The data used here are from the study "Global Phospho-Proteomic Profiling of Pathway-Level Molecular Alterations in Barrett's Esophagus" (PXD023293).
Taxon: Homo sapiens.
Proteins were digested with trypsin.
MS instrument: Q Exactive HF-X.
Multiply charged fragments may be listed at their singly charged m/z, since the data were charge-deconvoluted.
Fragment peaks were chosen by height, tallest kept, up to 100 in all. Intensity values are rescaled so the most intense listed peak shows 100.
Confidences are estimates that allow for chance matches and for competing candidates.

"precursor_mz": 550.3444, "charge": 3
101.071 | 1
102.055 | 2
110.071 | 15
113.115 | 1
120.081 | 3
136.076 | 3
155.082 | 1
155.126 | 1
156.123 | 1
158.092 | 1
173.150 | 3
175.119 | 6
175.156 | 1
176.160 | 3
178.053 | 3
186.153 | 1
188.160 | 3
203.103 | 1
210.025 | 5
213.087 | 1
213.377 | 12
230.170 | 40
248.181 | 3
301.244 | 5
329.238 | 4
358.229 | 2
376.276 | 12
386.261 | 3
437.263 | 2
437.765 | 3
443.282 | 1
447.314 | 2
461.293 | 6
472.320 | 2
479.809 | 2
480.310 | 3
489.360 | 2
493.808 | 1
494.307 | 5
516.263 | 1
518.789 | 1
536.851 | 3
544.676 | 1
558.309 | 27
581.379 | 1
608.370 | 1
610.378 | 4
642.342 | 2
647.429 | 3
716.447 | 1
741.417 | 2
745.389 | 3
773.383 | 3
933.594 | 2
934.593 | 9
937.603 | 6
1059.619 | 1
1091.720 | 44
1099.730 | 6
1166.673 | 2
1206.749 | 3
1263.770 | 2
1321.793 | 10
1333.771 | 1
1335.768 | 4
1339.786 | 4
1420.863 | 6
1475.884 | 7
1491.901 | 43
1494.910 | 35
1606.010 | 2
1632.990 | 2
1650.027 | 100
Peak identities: 230.17 [cleaved tag], 301.24 [a1], 329.24 [b1], 376.28 [y1], 386.26 [b2], 443.28 [b3], 489.36 [y2], 558.31 [b4], 647.43 [y4], 1059.62 [b7], 1091.72 [y6], 1206.75 [y7], 1263.77 [y8]
Best candidate: [+229.1629]-VGGN[+0.9840]SK[+229.1629]GTLK[+229.1629], probability 99%
PTMs: a TMT 6/10/11-plex tag on the N-terminus, deamidation on N4, a TMT 6/10/11-plex tag on K6 and a TMT 6/10/11-plex tag on K10 | Matched intensity: 29% | Measured neutral mass: 1648.011 Da